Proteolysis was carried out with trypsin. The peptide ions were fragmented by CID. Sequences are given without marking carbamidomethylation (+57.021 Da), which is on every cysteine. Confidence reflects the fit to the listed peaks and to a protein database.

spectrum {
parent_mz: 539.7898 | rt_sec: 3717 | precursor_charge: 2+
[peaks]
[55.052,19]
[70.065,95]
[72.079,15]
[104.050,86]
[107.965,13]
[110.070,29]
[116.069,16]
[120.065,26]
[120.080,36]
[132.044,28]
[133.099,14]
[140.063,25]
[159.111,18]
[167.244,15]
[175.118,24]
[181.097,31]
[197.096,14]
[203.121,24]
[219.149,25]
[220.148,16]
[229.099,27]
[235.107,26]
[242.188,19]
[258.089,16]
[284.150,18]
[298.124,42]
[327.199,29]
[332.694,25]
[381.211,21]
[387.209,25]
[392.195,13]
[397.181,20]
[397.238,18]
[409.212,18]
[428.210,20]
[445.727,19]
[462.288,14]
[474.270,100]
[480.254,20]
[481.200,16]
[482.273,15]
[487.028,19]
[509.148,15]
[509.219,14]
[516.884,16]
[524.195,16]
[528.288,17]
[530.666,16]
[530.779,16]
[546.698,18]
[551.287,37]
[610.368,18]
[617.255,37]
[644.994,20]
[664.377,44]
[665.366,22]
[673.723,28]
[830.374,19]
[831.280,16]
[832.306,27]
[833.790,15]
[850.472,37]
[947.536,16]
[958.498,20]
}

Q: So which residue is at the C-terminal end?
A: Arginine, symbol R.

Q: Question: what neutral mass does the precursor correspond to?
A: In daltons, 1077.565, from (m/z − 1.00728) × 2.

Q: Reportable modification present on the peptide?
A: None.

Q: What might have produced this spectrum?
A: MPSVLAAYAR (very high, 99%)

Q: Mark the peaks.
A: 70.065 -> imm P, 72.079 -> imm V, 104.050 -> imm M, 175.118 -> y1, 229.099 -> b2, 298.124 -> b3-H2O, 332.694 -> y6(2+), 392.195 -> y3-NH3, 409.212 -> y3, 474.270 -> y9(2+), 480.254 -> y4, 528.288 -> b5, 530.779 -> precursor-H2O(2+), 551.287 -> y5, 664.377 -> y6, 850.472 -> y8, 947.536 -> y9

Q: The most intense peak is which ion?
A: The ion y9(2+) accounts for m/z 474.270: the last 9 residues (PSVLAAYAR), charge 2+.

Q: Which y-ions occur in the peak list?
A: y1, y3, y4, y5, y6, y8 and y9.